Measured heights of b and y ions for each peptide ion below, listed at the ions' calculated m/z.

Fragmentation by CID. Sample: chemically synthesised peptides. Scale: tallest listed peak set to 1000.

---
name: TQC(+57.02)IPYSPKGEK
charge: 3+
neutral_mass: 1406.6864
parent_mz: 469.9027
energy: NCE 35
mz: [147.113,167.092,230.114,231.140,276.155,279.666,323.182,333.177,390.144,453.240,461.272,503.228,509.782,538.266,558.325,589.797,600.281,631.298,645.357,763.344,808.420,850.376,905.473,947.429,1018.557,1075.524,1132.546]
intensity: [8,1,161,19,3,11,19,6,33,213,61,23,92,2,23,1000,10,22,71,6,8,2,193,1,1,1,1]
ion: ["y1","y3^2","b2","y4^2","y2","y5^2","y6^2","y3","b3","y8^2","y4","b4","y9^2","b9^2","y5","y10^2","b5","b11^2","y6","b6","y7","b7","y8","b8","y9","b9","b10"]

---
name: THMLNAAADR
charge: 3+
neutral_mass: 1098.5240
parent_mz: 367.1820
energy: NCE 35
mz: [120.061,145.577,175.119,181.095,185.581,216.614,239.114,242.123,252.132,290.146,299.144,309.154,334.663,361.183,370.154,370.181,405.700,431.216,432.220,463.213,483.238,499.745,503.257,597.281,617.300,668.318,730.384,739.356]
intensity: [5,1,132,43,5,250,24,14,75,192,87,25,295,1000,16,16,88,15,379,8,47,9,85,74,2,221,1,15]
ion: ["b2^2","y2^2","y1","y3^2","b3^2","y4^2","b2","b4^2","y5^2","y2","b5^2","y6^2","b6^2","y3","b3","b7^2","b8^2","y8^2","y4","b9^2","b4","y9^2","y5","b5","y6","b6","y7","b7"]

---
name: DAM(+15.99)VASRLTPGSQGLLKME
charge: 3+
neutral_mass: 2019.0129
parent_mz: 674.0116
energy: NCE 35
mz: [187.071,279.101,317.186,334.107,374.176,407.196,430.718,433.175,453.242,481.242,481.752,504.212,520.280,529.769,530.279,558.279,580.803,633.364,637.345,690.385,694.335,715.395,747.345,750.877,758.911,794.430,807.419,818.444,843.964,860.429,871.467,905.476,917.482,936.987,961.477,962.498,1058.530,1059.550,1115.551,1160.598,1202.583,1273.682,1330.642,1387.663,1500.748,1613.832]
intensity: [2,154,19,39,99,152,46,57,53,353,255,102,151,189,543,91,135,112,266,144,88,74,94,150,164,299,610,145,248,197,974,213,294,1000,508,256,55,292,12,32,22,4,7,6,10,8]
ion: ["b2","y2","y5^2","b3","b7^2","y3","b8^2","b4","y8^2","b9^2","y9^2","b5","y4","b10^2","y10^2","b11^2","y11^2","y5","y12^2","y6","b14^2","y13^2","b7","b15^2","y14^2","y15^2","b16^2","y7","y16^2","b8","b17^2","y8","y17^2","b18^2","b9","y9","b10","y10","b11","y11","b12","y12","b13","b14","b15","b16"]

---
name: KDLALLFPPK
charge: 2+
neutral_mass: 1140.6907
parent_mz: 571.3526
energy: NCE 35
mz: [244.129,244.166,271.171,301.189,341.218,357.213,393.250,401.247,428.250,449.773,449.792,488.287,498.300,507.305,541.334,601.371,654.419,714.455,785.492,801.487,898.540,898.576,995.592,1013.603]
intensity: [234,234,2,3,946,75,14,12,74,30,30,307,18,10,129,184,202,242,326,848,552,552,30,1000]
ion: ["b2","y2","b5^2","y5^2","y3","b3","y7^2","b7^2","b4","b8^2","y8^2","y4","b9^2","y9^2","b5","y5","b6","y6","y7","b7","b8","y8","b9","y9"]

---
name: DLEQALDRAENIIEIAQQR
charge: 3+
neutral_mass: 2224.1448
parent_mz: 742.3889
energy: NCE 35
mz: [216.122,229.118,303.178,308.182,358.161,372.704,429.246,431.236,471.238,486.219,502.273,506.757,557.257,571.278,607.330,615.357,628.299,670.341,684.841,720.900,744.400,778.413,785.368,805.905,834.955,857.484,870.474,934.503,941.469,961.995,970.568,999.024,1012.506,1026.024,1055.566,1084.611,1141.548,1213.654,1255.591,1284.691,1368.675,1481.759,1555.819,1610.802,1723.886,1739.940,1794.923]
intensity: [3,4,85,8,16,14,50,426,23,40,410,23,40,48,65,342,422,58,818,194,13,34,43,1000,60,324,38,40,69,104,46,77,56,107,21,32,52,7,67,3,77,38,1,7,5,1,1]
ion: ["y3^2","b2","y2","y5^2","b3","y6^2","y7^2","y3","b8^2","b4","y4","b9^2","b5","b10^2","y10^2","y5","b11^2","b6","b12^2","y12^2","y6","y13^2","b7","b14^2","y14^2","y7","y15^2","y16^2","b8","b17^2","y8","y17^2","b9","b18^2","y18^2","y9","b10","y10","b11","y11","b12","b13","y13","b14","b15","y15","b16"]